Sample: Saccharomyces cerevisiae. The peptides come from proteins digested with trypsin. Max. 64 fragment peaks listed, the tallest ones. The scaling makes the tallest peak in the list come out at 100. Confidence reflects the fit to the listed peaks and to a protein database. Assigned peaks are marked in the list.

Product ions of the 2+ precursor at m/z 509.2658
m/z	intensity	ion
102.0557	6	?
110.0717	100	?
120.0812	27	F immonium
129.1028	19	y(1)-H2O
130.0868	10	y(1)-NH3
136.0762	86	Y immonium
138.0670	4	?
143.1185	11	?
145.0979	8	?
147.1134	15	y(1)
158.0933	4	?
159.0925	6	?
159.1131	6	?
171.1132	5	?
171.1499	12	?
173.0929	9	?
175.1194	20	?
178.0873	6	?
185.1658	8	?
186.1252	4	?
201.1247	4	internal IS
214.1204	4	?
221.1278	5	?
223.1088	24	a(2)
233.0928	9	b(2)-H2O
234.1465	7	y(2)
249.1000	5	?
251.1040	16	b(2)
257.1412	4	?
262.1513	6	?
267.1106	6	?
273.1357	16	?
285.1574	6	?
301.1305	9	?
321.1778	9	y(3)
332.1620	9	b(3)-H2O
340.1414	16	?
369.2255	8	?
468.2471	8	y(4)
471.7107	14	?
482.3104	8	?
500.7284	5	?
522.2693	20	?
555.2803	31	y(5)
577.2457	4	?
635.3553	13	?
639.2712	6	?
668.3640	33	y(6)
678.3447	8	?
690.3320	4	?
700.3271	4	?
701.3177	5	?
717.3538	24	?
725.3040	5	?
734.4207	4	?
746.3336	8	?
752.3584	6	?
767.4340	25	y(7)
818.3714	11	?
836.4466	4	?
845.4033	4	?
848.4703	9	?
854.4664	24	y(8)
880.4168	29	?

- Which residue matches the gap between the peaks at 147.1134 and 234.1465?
  A residue mass of 87.0320, that of serine (S), matches the observed gap of 87.0331.

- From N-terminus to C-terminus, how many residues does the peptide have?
  It contains 9 residues.

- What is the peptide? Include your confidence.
  YSVISFSSK
Confidence in the match: secure, 99%